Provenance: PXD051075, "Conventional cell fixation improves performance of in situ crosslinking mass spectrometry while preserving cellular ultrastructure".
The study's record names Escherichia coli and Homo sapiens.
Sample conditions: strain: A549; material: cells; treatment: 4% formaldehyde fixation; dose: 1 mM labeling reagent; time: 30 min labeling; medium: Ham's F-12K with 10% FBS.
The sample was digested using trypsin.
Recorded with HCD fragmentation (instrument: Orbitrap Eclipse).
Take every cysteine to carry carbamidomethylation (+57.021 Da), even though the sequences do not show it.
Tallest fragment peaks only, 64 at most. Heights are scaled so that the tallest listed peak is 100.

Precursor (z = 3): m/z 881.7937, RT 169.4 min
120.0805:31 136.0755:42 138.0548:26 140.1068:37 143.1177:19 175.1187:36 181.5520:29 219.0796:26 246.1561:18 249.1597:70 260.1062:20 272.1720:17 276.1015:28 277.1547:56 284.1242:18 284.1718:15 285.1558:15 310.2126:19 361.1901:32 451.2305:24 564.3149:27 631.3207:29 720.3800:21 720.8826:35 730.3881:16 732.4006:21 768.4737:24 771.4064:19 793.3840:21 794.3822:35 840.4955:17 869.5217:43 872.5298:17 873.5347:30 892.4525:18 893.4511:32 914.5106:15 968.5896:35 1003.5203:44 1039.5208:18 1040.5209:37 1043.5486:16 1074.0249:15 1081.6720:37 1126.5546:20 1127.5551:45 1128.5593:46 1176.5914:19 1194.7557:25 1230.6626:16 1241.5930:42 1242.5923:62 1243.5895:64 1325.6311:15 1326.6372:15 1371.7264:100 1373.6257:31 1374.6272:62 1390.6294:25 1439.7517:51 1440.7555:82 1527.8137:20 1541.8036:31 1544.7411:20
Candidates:
* LYIGNLNESVTPADLEK(prop)VFAEHK (confidence 0.40)
Neutral mass: 2642.359 Da
Fragment matches:
120.0805 31 immonium F
136.0755 42 immonium Y
138.0548 26 ?
140.1068 37 ?
143.1177 19 ?
175.1187 36 ?
181.5520 29 ?
219.0796 26 ?
246.1561 18 ?
249.1597 70 a2
260.1062 20 ?
272.1720 17 ?
276.1015 28 ?
277.1547 56 b2
284.1242 18 internal PAD
284.1718 15 y2
285.1558 15 internal IGN
310.2126 19 ?
361.1901 32 ?
451.2305 24 ?
564.3149 27 ?
631.3207 29 y5
720.3800 21 y12++
720.8826 35 y12++ iso1
730.3881 16 y6
732.4006 21 ?
768.4737 24 ?
771.4064 19 b7-NH3
793.3840 21 ?
794.3822 35 ?
840.4955 17 ?
869.5217 43 ?
872.5298 17 ?
873.5347 30 ?
892.4525 18 ?
893.4511 32 ?
914.5106 15 y7
968.5896 35 ?
1003.5203 44 ?
1039.5208 18 ?
1040.5209 37 ?
1043.5486 16 y8
1074.0249 15 ?
1081.6720 37 ?
1126.5546 20 ?
1127.5551 45 ?
1128.5593 46 ?
1176.5914 19 ?
1194.7557 25 ?
1230.6626 16 ?
1241.5930 42 ?
1242.5923 62 ?
1243.5895 64 ?
1325.6311 15 ?
1326.6372 15 ?
1371.7264 100 ?
1373.6257 31 ?
1374.6272 62 ?
1390.6294 25 ?
1439.7517 51 y12
1440.7555 82 y12 iso1
1527.8137 20 ?
1541.8036 31 ?
1544.7411 20 ?